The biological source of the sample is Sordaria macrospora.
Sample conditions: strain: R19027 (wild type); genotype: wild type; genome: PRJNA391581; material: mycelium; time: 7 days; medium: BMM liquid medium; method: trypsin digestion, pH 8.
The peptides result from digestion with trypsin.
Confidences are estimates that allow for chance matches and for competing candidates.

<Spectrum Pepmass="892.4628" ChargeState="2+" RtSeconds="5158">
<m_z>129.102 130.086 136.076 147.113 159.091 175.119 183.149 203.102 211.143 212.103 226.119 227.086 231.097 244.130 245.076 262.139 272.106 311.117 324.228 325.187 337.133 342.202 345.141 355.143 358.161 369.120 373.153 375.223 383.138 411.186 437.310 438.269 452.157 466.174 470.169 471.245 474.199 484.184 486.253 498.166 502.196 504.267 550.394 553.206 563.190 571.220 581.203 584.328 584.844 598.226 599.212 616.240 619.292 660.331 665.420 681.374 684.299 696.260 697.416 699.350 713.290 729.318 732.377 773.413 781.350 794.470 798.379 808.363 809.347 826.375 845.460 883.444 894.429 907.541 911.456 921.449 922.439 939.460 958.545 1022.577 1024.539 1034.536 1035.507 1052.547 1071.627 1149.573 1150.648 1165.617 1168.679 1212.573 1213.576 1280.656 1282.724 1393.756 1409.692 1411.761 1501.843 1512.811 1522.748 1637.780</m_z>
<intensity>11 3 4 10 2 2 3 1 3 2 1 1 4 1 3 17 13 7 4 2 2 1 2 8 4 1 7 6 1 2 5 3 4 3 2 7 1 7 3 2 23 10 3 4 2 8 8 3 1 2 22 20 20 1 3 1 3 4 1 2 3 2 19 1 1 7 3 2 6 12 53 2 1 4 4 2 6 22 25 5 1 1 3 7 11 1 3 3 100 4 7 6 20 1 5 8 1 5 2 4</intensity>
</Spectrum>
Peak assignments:
147.113,y1
262.139,y2
375.223,y3
504.267,y4
619.292,y5
732.377,y6
845.460,y7
958.545,y8
1071.627,y9
1168.679,y10
584.844,y10(2+)
1282.724,y11
1411.761,y12
1512.811,y13
272.106,b2
373.153,b3
502.196,b4
616.240,b5
713.290,b6
826.375,b7
939.460,b8
1052.547,b9
1165.617,b10
1280.656,b11
1409.692,b12
129.102,y1-18
130.086,y1-17
244.130,y2-18
486.253,y4-18
1393.756,y12-18
355.143,b3-18
484.184,b4-18
598.226,b5-18
599.212,b5-17
696.260,b6-17
808.363,b7-18
809.347,b7-17
921.449,b8-18
922.439,b8-17
1034.536,b9-18
1035.507,b9-17
474.199,a4
798.379,a7
183.149,PL-28 internal
203.102,TE-28 internal
211.143,PL internal
212.103,NP internal
231.097,TE internal
245.076,DE internal
324.228,PLI internal
325.187,NPL internal
342.202,LID internal
345.141,TEN internal
358.161,IDE internal
437.310,PLIL internal
438.269,NPLI internal
471.245,LIDE internal
550.394,PLILI internal
665.420,PLILID internal
What it could be:
#1 C(pyrocam)KTENPLILIDEIDK | likely, 75%
Precursor neutral mass: 1782.911 Da